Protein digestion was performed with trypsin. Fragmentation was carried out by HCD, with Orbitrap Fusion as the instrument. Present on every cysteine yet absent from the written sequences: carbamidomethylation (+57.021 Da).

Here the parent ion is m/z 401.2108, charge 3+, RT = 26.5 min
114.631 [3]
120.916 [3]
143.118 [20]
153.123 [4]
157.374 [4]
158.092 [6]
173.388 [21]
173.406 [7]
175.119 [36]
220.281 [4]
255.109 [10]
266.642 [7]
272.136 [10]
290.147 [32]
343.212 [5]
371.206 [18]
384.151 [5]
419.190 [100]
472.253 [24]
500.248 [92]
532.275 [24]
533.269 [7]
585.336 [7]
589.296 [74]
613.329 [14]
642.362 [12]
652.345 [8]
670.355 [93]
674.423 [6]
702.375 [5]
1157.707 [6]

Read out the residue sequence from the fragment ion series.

The precursor sits at m/z 401.2108 with charge 3+, so the neutral mass is 1200.611 Da.

y series, reading in from the C-terminus, initial value water plus a proton (19.018):
y1 175.119: +156.101 = R
y2 290.147: +115.028 = D
y3 419.190: +129.043 = E
y4 532.275: +113.085 = L/I
y5 589.296: +57.021 = G
y6 702.375: +113.079 = L/I
From the end of the y ladder to the whole peptide (MH+): 499.24 = a stretch of undetermined residues

Start at 1.007 (a proton) and follow the b series from the N-terminus:
b2 272.136: +271.129 = perhaps D + R (order unknown)
b3 371.206: +99.070 = V
b4 500.248: +129.042 = E
b5 613.329: +113.081 = L/I
b6 670.355: +57.026 = G

These singly charged ions give only part of the sequence: <271.129>VELGLEDR. Any L could be I.

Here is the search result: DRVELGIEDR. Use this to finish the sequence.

The gap of 271.129 is DR, calculated 271.128.
Whole peptide: calculated 1200.610 Da, measured 1200.611.

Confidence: 99%
Assigned peaks:
175.119,y1
290.147,y2
419.190,y3
532.275,y4
266.642,y4(2+)
589.296,y5
702.375,y6
272.136,b2
371.206,b3
500.248,b4
613.329,b5
670.355,b6
158.092,y1-17
255.109,b2-17
652.345,b6-18
343.212,a3
472.253,a4
585.336,a5
642.362,a6